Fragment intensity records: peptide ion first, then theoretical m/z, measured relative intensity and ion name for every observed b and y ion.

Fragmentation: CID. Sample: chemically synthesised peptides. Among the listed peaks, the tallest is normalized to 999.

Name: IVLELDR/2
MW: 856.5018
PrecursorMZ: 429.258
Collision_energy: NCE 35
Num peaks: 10
213.160 320 b2
290.146 20 y2
323.182 50 y5^2
326.244 50 b3
403.230 50 y3
455.286 30 b4
532.273 130 y4
568.370 10 b5
645.357 999 y5
744.425 30 y6

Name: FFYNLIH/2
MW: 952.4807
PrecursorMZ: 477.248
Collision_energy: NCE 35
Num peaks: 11
156.077 30 y1
269.161 30 y2
295.144 320 b2
382.245 20 y3
403.713 20 y6^2
458.207 40 b3
496.288 90 y4
659.351 999 y5
685.334 20 b5
798.419 10 b6
806.420 50 y6

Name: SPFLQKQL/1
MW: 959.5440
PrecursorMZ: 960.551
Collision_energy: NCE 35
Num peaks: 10
332.160 150 b3
388.255 170 y3
445.245 160 b4
516.314 90 y4
573.303 689 b5
629.398 400 y5
701.398 829 b6
776.466 230 y6
829.457 999 b7
873.519 30 y7

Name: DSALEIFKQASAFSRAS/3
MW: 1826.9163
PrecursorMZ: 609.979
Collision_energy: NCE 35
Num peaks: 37
274.103 30 b3
284.148 20 y5^2
319.666 20 y6^2
333.188 90 y3
363.182 20 y7^2
387.187 40 b4
398.701 20 y8^2
420.220 220 y4
452.742 20 b8^2
462.730 20 y9^2
516.230 190 b5
526.778 40 y10^2
552.290 260 b10^2
567.289 779 y5
595.806 370 b11^2
600.312 130 y11^2
629.314 80 b6
631.325 140 b12^2
638.326 280 y6
656.854 50 y12^2
704.859 270 b13^2
721.375 150 y13^2
725.358 200 y7
748.375 220 b14^2
776.383 80 b7
777.917 70 y14^2
796.395 30 y8
813.436 60 y15^2
826.426 509 b15^2
856.952 20 y16^2
861.944 999 b16^2
904.477 30 b8
924.453 10 y9
1032.536 30 b9
1103.573 30 b10
1190.605 10 b11
1261.642 10 b12

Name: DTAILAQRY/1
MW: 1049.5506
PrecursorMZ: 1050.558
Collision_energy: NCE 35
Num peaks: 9
401.203 20 b4
514.287 20 b5
537.278 20 y4
585.324 30 b6
650.362 20 y5
763.446 10 y6
834.483 40 y7
869.484 120 b8
935.531 999 y8

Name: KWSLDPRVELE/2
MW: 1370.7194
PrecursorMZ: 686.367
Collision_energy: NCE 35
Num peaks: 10
315.182 20 b2
556.298 30 b9^2
612.840 90 b10^2
622.320 20 y10^2
630.325 509 b5
742.409 999 y6
857.436 20 y7
970.520 20 y8
1057.552 120 y9
1243.632 110 y10

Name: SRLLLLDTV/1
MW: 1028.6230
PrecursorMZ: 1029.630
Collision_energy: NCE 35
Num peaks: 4
583.393 30 b5
696.477 50 b6
811.504 999 b7
912.551 40 b8

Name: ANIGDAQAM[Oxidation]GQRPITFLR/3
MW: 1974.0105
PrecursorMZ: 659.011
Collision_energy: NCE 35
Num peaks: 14
299.171 40 b3
451.782 30 y7^2
471.220 20 b5
542.257 10 b6
544.322 60 y9^2
615.288 30 b12^2
617.840 40 y10^2
653.358 30 y11^2
717.388 160 y12^2
746.456 30 y6
752.906 210 y13^2
810.420 190 y14^2
838.930 999 y15^2
895.473 250 y16^2

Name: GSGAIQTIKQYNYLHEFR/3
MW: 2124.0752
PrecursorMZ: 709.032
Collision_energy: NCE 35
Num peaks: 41
273.119 120 b4
294.648 80 y4^2
322.187 270 y2
351.190 40 y5^2
386.203 80 b5
432.722 70 y6^2
451.230 160 y3
489.743 50 y7^2
492.777 10 b10^2
514.262 40 b6
571.275 90 y8^2
588.289 559 y4
615.310 50 b7
631.330 80 b12^2
635.304 110 y9^2
699.352 400 y10^2
701.373 290 y5
712.862 20 b13^2
728.394 50 b8
755.894 270 y11^2
769.404 30 b14^2
806.418 739 y12^2
837.934 130 b15^2
856.489 20 b9
864.436 230 y6
870.447 999 y13^2
902.455 420 b16^2
926.989 749 y14^2
962.507 100 y15^2
975.989 50 b17^2
978.479 190 y7
984.547 60 b10
991.018 240 y16^2
1034.534 20 y17^2
1141.542 90 y8
1147.611 20 b11
1261.654 30 b12
1269.601 60 y9
1397.696 10 y10
1424.717 20 b13
1537.801 20 b14

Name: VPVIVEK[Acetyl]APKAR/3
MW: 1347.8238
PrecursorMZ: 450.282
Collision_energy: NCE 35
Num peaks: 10
197.128 125 b2
296.197 50 b3
356.727 100 y6^2
409.281 50 b4
421.248 50 y7^2
470.782 275 y8^2
471.304 150 y4
527.324 474 y9^2
576.859 999 y10^2
625.385 575 y11^2

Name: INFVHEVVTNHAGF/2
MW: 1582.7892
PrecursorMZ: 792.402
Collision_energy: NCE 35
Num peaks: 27
228.134 20 b2
375.203 170 b3
431.204 100 y4
474.271 60 b4
520.282 20 b9^2
545.247 120 y5
555.770 150 y10^2
577.304 10 b10^2
605.304 70 y11^2
611.330 170 b5
646.294 949 y6
678.838 240 y12^2
681.352 999 b12^2
709.862 789 b13^2
735.860 140 y13^2
740.373 240 b6
745.363 320 y7
839.441 340 b7
844.431 220 y8
938.509 400 b8
973.474 290 y9
1039.557 110 b9
1110.533 559 y10
1153.600 190 b10
1209.601 100 y11
1290.659 50 b11
1356.670 30 y12

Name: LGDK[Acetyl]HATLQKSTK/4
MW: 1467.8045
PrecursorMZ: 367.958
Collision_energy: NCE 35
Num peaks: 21
147.113 10 y1
171.113 20 b2
286.140 80 b3
297.156 40 b5^2
332.674 10 b6^2
335.193 50 y3
336.182 10 b9^3
352.719 20 y6^2
383.198 20 b7^2
395.231 430 y10^3
403.243 30 y7^2
433.574 130 y11^3
438.761 60 y8^2
439.740 30 b8^2
441.574 20 b12^3
452.581 999 y12^3
463.287 20 y4
503.769 10 b9^2
507.291 30 y9^2
591.346 10 y5
592.343 20 y10^2

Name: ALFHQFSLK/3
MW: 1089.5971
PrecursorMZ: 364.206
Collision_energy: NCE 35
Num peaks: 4
185.128 80 b2
380.211 10 y6^2
453.745 999 y7^2
510.287 30 y8^2